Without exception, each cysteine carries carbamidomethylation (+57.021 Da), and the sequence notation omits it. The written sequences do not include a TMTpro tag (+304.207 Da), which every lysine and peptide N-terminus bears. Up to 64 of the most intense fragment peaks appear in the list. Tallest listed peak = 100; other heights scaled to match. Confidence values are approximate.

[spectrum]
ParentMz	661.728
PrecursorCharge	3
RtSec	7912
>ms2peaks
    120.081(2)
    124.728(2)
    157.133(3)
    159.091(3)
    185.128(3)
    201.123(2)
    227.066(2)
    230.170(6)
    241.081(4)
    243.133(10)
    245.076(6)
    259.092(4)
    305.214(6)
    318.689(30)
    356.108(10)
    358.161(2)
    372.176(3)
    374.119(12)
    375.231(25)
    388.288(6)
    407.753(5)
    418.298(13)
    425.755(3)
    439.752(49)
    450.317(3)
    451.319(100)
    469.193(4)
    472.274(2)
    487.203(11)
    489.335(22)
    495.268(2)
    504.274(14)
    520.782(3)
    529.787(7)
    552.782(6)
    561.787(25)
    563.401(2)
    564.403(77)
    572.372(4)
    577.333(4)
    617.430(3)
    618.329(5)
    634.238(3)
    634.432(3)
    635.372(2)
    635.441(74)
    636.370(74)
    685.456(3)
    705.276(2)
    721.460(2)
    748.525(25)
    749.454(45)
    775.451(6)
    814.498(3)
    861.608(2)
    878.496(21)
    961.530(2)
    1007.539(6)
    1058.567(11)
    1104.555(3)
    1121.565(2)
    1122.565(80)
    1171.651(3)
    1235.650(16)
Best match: LAM[Oxidation]LEEDLLALK [99%]
Theoretical neutral mass: 1982.1619 Da
Explained intensity: 74%
Backbone bonds with an ion: 11 of 11
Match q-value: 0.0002
Protein: 3-hydroxyisobutyryl-CoA hydrolase, mitochondrial (HIBCH, Q6NVY1)
Position in protein: 222-233
Taxon: Homo sapiens
Observed mass: 1982.162 Da
Identified fragments:
- 451.319: y1+
- 1122.565: b7+
- 564.403: y2+
- 635.441: y3+
- 636.370: b3+
- 749.454: b4+
- 748.525: y4+
- 489.335: b2+
- 878.496: b5+
- 1235.650: b8+
- 418.298: b1+
- 374.119: int EED
- 1058.567: b7-CH4SO+
- 487.203: int LEED
- 243.133: int LE
- 356.108: int EED-H2O
- 245.076: int ED
- 305.214: cleaved tag
- 1007.539: b6+
- 572.372: b3-CH4SO+
- 259.092: int EE
- 241.081: int EE-H2O
- 372.176: int LEE
- 1104.555: b7-H2O+
- 1171.651: b8-CH4SO+
- 185.128: int LA
- 617.430: y3-H2O+
- 685.456: b4-CH4SO+
- 814.498: b5-CH4SO+
- 157.133: int LA-CO
- 227.066: int ED-H2O
- 721.460: a4+
- 358.161: int EDL
- 861.608: y5+

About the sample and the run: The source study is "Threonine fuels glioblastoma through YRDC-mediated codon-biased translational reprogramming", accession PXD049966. Origin (species): Homo sapiens. The study asks how threonine and the tRNA t6A-modifying enzyme YRDC support elevated translation in glioblastoma stem cells. Proteomes of patient-derived glioblastoma stem cells grown in control or threonine-altered medium were compared using multiplexed TMTpro labelling. Conditions of this sample: strain: GSC456; material: glioblastoma stem cells; health: glioblastoma; fraction: 04. Proteins were cut into peptides with trypsin. Spectra from Orbitrap Fusion Lumos, fragmentation method HCD.